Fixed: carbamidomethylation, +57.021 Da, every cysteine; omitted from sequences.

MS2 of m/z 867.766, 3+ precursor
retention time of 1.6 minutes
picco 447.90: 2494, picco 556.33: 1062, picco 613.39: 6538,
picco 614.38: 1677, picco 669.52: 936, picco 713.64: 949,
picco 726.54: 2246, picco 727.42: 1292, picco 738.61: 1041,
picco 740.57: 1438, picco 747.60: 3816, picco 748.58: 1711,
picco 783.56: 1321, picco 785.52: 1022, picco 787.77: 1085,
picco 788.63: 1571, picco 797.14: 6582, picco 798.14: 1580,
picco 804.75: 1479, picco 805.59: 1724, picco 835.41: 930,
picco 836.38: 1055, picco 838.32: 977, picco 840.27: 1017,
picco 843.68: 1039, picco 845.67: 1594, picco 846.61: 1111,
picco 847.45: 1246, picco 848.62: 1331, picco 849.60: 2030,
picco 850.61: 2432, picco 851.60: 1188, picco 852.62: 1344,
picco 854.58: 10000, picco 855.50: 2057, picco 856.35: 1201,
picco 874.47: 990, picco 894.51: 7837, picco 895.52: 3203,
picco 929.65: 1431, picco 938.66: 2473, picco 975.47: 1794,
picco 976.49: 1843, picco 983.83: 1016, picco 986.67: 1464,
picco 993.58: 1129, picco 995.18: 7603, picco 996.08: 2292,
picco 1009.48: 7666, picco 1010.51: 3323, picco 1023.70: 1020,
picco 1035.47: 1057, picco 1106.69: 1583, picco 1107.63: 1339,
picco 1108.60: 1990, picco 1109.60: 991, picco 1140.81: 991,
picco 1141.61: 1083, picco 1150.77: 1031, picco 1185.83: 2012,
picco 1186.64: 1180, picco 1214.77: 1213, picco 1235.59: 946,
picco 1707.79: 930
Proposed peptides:
  AHDINLTDLLEEEVDPALGN(-17.03)GGLGR [0.35]
  other [0.65]
Precursor neutral mass: 2600.276 Da
Identified fragments:
  556.33 y6
  613.39 y7 +G
  726.54 y8 +L
  894.51 y10 +PA
  447.90 y10 2+
  1009.48 y11 +D
  1108.60 y12 +V
  993.58 b9
  1106.69 b10 +L
  1235.59 b11 +E
  747.60 b13 2+ +EE
  797.14 b14 2+ +V
  1707.79 b15 +D
  854.58 b15 2+
  938.66 b17 2+ +PA
  995.18 b18 2+ +L
  1023.70 b19 2+ +G
  1185.83 b23 2+
  975.47 b9-H2O
  976.49 b9-NH3
  738.61 b13-H2O 2+
  845.67 b15-H2O 2+
  929.65 b17-H2O 2+
  614.38 y7 isotope
  727.42 y8 isotope
  895.52 y10 isotope
  1010.51 y11 isotope
  1107.63 b10 isotope
  1109.60 y12 isotope

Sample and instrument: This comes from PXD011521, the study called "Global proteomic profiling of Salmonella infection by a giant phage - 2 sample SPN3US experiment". Enzymatic digestion was performed using trypsin. Mass spectrometer: LTQ Orbitrap Velos. The fragment scans are low resolution (about ±0.5 m/z).